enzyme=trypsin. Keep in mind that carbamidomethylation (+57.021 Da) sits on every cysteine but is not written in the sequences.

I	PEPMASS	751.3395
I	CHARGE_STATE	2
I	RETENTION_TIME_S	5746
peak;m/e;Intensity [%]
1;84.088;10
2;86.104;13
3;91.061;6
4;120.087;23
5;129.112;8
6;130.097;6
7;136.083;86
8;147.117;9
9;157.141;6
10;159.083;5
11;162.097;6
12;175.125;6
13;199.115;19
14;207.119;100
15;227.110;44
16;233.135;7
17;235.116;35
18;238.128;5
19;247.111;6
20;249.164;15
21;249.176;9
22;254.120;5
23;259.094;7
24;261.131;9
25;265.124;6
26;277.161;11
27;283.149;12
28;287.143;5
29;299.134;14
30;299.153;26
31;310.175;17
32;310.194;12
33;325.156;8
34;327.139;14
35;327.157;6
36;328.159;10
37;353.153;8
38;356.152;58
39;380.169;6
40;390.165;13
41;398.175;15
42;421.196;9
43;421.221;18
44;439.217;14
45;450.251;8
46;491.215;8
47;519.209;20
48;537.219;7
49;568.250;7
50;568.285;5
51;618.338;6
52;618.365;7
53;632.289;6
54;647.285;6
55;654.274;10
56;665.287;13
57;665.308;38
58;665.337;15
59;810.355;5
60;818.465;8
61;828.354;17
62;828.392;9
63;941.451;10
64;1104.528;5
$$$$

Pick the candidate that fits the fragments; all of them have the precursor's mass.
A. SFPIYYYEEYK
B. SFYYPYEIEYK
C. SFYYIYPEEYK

C, i.e. SFYYIYPEEYK. How many b and y ions does each candidate match? 5 for A, 7 for B and 10 for C.

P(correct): 99%
Labelled peaks:
* 147.117 = y1
* 207.119 = a2
* 235.116 = b2
* 310.175 = y2
* 380.169 = b3-H2O
* 390.165 = internal YPE
* 398.175 = b3
* 421.196 = y3-H2O
* 439.217 = y3
* 519.209 = internal YPEE
* 568.250 = y4
* 647.285 = y5-H2O
* 665.308 = y5
* 810.355 = y6-H2O
* 828.392 = y6
* 941.451 = y7
* 1104.528 = y8